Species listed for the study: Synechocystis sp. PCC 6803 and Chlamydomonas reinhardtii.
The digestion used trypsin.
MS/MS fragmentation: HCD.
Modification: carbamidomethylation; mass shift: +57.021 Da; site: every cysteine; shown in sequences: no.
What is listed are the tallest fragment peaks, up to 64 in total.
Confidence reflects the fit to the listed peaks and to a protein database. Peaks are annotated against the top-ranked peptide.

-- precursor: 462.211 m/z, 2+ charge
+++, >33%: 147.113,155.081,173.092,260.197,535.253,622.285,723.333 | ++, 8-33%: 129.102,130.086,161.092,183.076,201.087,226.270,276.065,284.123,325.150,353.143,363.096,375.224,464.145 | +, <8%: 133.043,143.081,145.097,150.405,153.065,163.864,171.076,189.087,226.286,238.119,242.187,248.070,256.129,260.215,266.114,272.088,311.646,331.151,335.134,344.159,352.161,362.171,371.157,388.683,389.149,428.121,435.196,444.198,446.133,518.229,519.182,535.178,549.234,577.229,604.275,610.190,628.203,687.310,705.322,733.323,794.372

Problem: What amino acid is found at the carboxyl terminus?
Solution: Lysine [K].

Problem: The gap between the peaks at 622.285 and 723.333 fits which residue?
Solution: gap=101.048; residue=threonine (T); residue mass=101.048

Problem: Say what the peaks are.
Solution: 147.11 y1 | 260.20 y2 | 375.22 y3 | 535.25 y4 | 622.29 y5 | 311.65 y5++ | 723.33 y6 | 362.17 y6++ | 794.37 y7 | 201.09 b2 | 129.10 y1-H2O | 130.09 y1-NH3 | 242.19 y2-H2O | 518.23 y4-NH3 | 604.28 y5-H2O | 705.32 y6-H2O | 388.68 y7-H2O++ | 183.08 b2-H2O | 284.12 b3-H2O | 371.16 b4-H2O | 173.09 a2 | 161.09 internal TS-CO | 171.08 internal TS-H2O | 189.09 internal TS | 248.07 internal SC | 276.07 internal CD | 363.10 internal SCD | 389.15 internal CDL | 464.15 internal TSCD | 133.04 Imm-C(cam)

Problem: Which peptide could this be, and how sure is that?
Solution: EATSCDLK (very high, 99%)

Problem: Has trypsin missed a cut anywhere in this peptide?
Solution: Zero.

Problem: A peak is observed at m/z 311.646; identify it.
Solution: The ion at m/z 311.646 is y5++, corresponding to the last 5 residues (SCDLK), charge 2+.

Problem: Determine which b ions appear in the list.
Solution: b2.